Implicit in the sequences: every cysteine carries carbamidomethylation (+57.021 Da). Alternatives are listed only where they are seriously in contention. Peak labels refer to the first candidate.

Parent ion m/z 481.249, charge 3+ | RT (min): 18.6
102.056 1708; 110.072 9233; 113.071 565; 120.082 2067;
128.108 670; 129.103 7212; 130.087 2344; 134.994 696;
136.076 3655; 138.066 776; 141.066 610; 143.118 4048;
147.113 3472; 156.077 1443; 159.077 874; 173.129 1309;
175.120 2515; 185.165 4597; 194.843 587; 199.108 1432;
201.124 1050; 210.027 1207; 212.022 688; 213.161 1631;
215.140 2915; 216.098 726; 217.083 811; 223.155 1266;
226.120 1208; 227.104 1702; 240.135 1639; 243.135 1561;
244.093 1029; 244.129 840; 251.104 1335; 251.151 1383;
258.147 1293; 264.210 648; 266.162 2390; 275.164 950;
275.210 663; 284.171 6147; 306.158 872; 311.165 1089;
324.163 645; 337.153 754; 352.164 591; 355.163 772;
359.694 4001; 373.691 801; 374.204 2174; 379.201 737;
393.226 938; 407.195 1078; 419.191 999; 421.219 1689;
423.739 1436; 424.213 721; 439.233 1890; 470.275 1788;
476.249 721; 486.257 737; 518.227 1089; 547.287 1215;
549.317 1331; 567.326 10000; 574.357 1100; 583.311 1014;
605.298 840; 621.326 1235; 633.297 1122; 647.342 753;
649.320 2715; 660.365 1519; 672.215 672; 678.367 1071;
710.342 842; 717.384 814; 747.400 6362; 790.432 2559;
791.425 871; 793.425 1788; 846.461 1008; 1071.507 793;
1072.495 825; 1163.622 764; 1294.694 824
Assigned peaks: 147.113 (y1 +K), 284.171 (y2 +H), 470.275 (y4 +SV), 567.326 (y5 +P), 793.425 (y7 +PE), 1071.507 (y9 +DY), 243.135 (b2 +IE), 486.257 (b4 +KD), 649.320 (b5 +Y), 373.691 (b6^2 +P), 129.103 (y1-H2O), 130.087 (y1-NH3), 266.162 (y2-H2O), 549.317 (y5-H2O), 275.164 (y5-H2O^2), 678.367 (y6-H2O), 215.140 (a2), 621.326 (a5), 407.195 (int(KDY)), 421.219 (int(PSVH)), 102.056 (immonium E), 110.072 (immonium H), 136.076 (immonium Y)
Candidate peptides: {"IEKDYPEPSVHK": "99%"}
Formula: C65H100N16O21
Share of listed intensity explained: 44%
Bonds covered: 9 of 11
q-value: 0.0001
Source protein: Uncharacterized protein (FUG_LOCUS541854, A0A2H3H9H9)
Organism: Gibberella zeae
Precursor neutral mass: 1440.725 Da

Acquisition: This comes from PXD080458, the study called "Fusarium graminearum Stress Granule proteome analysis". The sample was obtained from Fusarium graminearum. The study characterises heat shock-induced stress granule-like structures in the wheat pathogen Fusarium graminearum, using purification followed by RNA-seq and proteomics. Proteins in the stress granule-enriched fraction were compared with whole-cell lysate under heat shock to find putative stress granule components, such as the mRNA export factor FgYra1. Sample details: extract: stress granule-enriched fraction. The enzyme used for digestion was trypsin. What were the spectra measured on? Q Exactive.